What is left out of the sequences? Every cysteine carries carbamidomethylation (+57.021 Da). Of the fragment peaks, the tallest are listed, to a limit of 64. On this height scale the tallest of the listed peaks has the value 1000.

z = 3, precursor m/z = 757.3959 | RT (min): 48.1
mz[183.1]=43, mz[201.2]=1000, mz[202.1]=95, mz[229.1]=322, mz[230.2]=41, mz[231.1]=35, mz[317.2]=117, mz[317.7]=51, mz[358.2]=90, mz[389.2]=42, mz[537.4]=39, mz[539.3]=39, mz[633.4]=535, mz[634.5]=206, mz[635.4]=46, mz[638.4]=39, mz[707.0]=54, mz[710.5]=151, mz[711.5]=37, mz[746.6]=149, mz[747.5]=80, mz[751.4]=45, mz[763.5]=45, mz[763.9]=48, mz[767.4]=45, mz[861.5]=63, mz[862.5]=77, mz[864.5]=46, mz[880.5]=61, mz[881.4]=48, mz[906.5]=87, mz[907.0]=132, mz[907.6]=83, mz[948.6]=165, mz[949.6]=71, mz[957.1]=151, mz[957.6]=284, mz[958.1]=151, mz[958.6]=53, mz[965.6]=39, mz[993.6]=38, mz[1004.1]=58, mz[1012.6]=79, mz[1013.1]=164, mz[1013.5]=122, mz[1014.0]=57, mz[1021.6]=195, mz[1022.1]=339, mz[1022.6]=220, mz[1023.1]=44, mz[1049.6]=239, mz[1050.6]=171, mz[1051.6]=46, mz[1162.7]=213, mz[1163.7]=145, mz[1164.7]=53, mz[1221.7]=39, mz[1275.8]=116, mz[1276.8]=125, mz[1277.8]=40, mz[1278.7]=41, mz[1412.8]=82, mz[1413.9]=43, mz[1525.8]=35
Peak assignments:
* 389.2 = y3
* 633.4 = y5
* 317.2 = y5^2
* 746.6 = y6
* 861.5 = y7
* 948.6 = y8
* 1049.6 = y9
* 1162.7 = y10
* 1275.8 = y11
* 1412.8 = y12
* 707.0 = y12^2
* 906.5 = y16^2
* 957.1 = y17^2
* 1021.6 = y18^2
* 229.1 = b2
* 358.2 = b3
* 1221.7 = b11
* 1012.6 = y18-18^2
* 201.2 = a2
* 751.4 = parent-18^3
* 634.5 = y5 13C
* 747.5 = y6 13C
* 949.6 = y8 13C
* 1050.6 = y9 13C
* 1163.7 = y10 13C
* 1413.9 = y12 13C
Candidates:
1. DIETGNDLHLLTSDIPFTLR (confidence 99%)
PTMs: none
Calculated monoisotopic mass: 2269.1590 Da
Bond coverage: 12 of 19
Protein: Small ribosomal subunit protein uS13 (rps13, A9A437)
Residues: 89-108
Species: Nitrosopumilus maritimus
Order not fixed by the main ion series: D1-I2, G5-L8, P16-F17, T18-R20

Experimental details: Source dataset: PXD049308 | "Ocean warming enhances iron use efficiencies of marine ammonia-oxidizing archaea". This one is from Nitrosopumilus maritimus SCM1. Conditions of this sample: strain: SCM1; material: whole cells; medium: trace metal clean medium with 1 mM ammonia. Digested with trypsin. Spectrometer: Orbitrap Fusion. Fragment masses are of low resolution, good to about 0.5 m/z.